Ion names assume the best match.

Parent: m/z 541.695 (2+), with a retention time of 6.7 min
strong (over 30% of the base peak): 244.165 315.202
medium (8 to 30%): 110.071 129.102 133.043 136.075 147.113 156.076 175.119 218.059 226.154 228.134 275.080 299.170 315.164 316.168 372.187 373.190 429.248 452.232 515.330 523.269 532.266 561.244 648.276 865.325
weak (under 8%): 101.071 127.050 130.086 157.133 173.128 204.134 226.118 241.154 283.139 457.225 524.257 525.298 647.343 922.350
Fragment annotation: 175.119 = y1; 561.244 = y4; 648.276 = y5; 865.325 = y7; 922.350 = y8; 218.059 = b2; 275.080 = b3; 133.043 = a1
Sequence: C[+57.0215]GGC[+57.0215]SPC[+57.0215]ER
Estimated probability: 0.99
Chemical formula: C38H63N15O16S3
Intensity explained: 16%
Backbone bonds with an ion: 6 of 8
Observed mass: 1081.375 Da
Cleavage: one end was not made by the enzyme
Order not fixed by the main ion series: P6-E8

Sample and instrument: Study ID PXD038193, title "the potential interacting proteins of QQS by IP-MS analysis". The biological source of the sample is Arabidopsis thaliana. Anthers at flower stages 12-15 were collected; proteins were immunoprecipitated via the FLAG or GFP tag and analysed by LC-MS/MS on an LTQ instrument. The sample: material: anthers; time: flower stage 12-15; genotype: QQS overexpression (35S:QQS-GFP); extract: anti-GFP immunoprecipitation. Digestion enzyme: trypsin. Spectra were acquired by HCD fragmentation; the instrument was LTQ.